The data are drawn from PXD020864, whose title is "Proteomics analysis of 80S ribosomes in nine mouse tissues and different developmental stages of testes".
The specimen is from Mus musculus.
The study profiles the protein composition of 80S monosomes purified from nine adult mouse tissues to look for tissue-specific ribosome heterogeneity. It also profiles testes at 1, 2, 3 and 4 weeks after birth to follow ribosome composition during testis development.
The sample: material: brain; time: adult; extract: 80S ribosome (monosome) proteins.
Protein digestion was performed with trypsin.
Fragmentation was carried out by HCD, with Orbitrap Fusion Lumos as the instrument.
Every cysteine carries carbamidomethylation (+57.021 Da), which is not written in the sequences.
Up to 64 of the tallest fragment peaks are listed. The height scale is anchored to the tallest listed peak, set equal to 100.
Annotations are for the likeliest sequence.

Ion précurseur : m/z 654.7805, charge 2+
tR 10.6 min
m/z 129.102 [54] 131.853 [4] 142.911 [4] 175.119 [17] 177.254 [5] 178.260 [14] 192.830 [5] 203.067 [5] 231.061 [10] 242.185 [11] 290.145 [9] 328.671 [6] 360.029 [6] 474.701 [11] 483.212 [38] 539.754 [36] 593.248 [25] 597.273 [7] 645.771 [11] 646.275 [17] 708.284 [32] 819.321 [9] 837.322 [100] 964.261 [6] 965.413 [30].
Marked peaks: y1 = 175.119; a2 = 203.067; b2 = 231.061; int. LK = 242.185; y2 = 290.145; y8-17(2+) = 474.701; y8(2+) = 483.212; y9(2+) = 539.754; y5 = 593.248; y10(2+) = 597.273; precursor-18(2+) = 645.771; precursor-17(2+) = 646.275; y6 = 708.284; y7-18 = 819.321; y7 = 837.322; y8 = 965.413
Possible sequences:
#1 DDLKEDSSEDR, probability 0.99
Modified residues: none
Monoisotopic mass: 1307.5477 Da
Backbone bonds with an ion: 8 of 10
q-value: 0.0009
From protein: Brevican core protein (Bcan, Q61361)
Observed mass: 1307.546 Da
Stretches of unproven order: S7-E9